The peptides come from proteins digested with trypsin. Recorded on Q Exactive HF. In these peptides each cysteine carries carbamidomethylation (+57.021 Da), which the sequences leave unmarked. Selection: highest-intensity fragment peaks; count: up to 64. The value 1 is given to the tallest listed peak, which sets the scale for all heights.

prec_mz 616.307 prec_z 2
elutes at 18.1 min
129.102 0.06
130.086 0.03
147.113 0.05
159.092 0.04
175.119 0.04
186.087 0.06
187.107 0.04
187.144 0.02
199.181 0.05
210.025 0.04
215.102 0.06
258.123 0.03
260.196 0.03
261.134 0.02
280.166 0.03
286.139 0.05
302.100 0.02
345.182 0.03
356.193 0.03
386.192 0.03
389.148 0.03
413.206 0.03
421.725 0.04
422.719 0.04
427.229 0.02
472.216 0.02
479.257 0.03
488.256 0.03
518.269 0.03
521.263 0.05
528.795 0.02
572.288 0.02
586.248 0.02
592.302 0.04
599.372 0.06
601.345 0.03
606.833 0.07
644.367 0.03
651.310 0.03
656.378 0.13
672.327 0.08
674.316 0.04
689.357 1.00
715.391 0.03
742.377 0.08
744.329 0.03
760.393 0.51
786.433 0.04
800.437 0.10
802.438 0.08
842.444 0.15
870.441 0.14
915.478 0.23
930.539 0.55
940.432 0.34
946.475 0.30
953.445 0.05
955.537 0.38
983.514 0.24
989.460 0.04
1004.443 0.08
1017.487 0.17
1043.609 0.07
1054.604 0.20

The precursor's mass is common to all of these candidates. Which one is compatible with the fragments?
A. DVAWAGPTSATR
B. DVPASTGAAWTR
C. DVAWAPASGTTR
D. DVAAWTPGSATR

Option C: DVAWAPASGTTR. Per candidate, the matched b and y ions number 8 for A, 2 for B, 10 for C and 6 for D.

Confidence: 99%
Peaks accounted for:
m/z 175.119: y1 +R
m/z 521.263: y5
m/z 592.302: y6 +A
m/z 689.357: y7 +P
m/z 345.182: y7++
m/z 760.393: y8 +A
m/z 946.475: y9 +W
m/z 215.102: b2 +DV
m/z 286.139: b3 +A
m/z 472.216: b4 +W
m/z 672.327: y7-NH3
m/z 742.377: y8-H2O
m/z 187.107: a2
m/z 159.092: immonium W